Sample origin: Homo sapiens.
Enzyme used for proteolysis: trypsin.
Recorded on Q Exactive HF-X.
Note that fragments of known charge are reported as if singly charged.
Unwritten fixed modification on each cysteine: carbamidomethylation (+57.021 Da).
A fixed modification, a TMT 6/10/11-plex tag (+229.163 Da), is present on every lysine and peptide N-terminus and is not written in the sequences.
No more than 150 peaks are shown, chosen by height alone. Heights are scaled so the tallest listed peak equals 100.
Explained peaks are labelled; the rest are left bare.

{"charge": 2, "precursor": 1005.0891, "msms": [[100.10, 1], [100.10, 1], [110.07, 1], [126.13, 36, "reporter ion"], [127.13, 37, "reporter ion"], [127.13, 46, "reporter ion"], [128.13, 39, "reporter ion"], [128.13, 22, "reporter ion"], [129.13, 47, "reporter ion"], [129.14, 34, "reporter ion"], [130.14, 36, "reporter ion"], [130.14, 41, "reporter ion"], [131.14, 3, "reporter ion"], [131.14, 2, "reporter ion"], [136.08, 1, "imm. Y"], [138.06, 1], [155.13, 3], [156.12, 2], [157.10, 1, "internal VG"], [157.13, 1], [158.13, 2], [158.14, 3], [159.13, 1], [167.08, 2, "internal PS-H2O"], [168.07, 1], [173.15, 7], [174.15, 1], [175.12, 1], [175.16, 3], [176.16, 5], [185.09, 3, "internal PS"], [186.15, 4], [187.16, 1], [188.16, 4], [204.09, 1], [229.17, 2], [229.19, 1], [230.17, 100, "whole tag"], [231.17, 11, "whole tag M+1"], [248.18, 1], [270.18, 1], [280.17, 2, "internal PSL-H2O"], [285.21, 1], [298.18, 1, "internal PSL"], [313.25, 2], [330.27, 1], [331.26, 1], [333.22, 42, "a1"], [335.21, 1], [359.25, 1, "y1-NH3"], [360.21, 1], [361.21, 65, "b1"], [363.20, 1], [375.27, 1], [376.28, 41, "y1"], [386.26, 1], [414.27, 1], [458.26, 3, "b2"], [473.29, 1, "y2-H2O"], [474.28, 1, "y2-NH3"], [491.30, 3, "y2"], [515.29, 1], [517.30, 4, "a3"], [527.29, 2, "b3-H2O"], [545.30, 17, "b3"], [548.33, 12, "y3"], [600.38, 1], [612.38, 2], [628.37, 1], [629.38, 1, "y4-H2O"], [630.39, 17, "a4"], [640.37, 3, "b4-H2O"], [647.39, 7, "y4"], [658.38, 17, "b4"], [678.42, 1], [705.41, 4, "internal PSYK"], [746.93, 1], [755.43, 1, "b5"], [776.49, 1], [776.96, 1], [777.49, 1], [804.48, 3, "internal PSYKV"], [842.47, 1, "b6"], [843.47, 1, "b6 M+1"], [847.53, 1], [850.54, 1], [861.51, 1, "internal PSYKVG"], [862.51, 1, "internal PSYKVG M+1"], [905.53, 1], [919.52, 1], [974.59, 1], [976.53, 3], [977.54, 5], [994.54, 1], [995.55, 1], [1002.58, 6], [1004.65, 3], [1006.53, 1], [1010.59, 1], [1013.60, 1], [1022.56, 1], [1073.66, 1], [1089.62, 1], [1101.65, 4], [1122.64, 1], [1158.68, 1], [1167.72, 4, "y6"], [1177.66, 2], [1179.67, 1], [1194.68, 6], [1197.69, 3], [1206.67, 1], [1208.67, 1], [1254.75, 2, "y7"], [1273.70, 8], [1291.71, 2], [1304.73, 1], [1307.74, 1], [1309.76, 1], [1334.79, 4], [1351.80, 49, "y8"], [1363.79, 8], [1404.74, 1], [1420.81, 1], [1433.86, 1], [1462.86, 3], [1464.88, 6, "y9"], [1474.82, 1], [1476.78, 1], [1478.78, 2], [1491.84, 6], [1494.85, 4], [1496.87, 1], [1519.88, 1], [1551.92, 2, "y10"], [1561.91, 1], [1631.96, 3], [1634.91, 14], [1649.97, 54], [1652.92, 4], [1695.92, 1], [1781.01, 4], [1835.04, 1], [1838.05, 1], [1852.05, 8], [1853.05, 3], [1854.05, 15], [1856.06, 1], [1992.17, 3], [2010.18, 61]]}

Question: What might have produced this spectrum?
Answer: MPSLPSYKVGDK [0.99]